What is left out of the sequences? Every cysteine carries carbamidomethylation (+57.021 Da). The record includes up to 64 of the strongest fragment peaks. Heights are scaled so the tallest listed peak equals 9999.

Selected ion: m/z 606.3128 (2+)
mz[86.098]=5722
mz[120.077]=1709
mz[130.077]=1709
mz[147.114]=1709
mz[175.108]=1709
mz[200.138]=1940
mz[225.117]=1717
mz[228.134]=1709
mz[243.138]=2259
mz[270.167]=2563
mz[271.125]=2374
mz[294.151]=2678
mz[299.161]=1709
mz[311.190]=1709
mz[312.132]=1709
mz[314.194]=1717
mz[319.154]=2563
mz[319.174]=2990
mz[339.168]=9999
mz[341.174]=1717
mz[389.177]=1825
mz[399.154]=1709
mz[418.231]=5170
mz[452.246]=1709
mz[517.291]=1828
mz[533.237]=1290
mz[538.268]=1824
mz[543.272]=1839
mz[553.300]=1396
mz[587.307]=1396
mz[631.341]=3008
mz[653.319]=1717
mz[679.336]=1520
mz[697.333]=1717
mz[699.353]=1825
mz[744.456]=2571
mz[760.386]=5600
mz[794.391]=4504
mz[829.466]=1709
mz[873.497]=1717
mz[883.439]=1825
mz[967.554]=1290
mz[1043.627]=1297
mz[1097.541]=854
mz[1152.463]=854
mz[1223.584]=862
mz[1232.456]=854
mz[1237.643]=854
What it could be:
  [-17.0265]-QLNLENVVGDK (prob. 99%)
Mods: cyclisation to pyroglutamate on the N-terminus; Chemical formula: C52H86N14O19; Share of listed intensity explained: 37%; Bonds covered: 6 of 10; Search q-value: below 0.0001; Species: Homo sapiens; Order taken from the database: Q1-N3, V8-D10
Ion assignments:
ion	m/z
y1	147.114
y4	418.231
y5	517.291
y6	631.341
y7	760.386
b3	339.168
b4	452.246
b7	794.391
imm(L/I)	86.098

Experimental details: Taxonomy: Homo sapiens. Sample details: strain: induced pluripotent stem cell line 606A1, passage 46; material: cell lysate. The peptides result from digestion with trypsin. Acquisition was done on TripleTOF 5600.